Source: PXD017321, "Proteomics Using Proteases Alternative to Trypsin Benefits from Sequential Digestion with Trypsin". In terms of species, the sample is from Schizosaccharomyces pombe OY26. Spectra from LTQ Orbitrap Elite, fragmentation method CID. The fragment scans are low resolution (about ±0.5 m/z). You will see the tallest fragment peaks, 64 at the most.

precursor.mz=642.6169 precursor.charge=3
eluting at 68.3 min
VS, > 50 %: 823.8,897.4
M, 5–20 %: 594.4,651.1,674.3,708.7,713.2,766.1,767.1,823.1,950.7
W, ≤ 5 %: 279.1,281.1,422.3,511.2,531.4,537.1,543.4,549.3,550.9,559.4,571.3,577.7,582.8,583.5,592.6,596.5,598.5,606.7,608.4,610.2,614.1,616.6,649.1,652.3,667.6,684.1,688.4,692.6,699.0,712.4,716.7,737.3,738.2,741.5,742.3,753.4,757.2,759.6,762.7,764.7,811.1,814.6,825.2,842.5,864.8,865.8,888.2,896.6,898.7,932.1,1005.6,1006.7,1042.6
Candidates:
* LGKRDSSVNDDLDDDFD - near certain, 99%
Bond coverage: 5 of 16
Protein match: Phosducin-like protein C2A9.09 (SPBC2A9.09, Q9Y7L1)
Position in protein: 217-233
Species: Schizosaccharomyces pombe
Annotated peaks:
mz,ion
281.1,y2
594.4,b11^2
651.1,b12^2
708.7,b13^2
766.1,b14^2
823.8,b15^2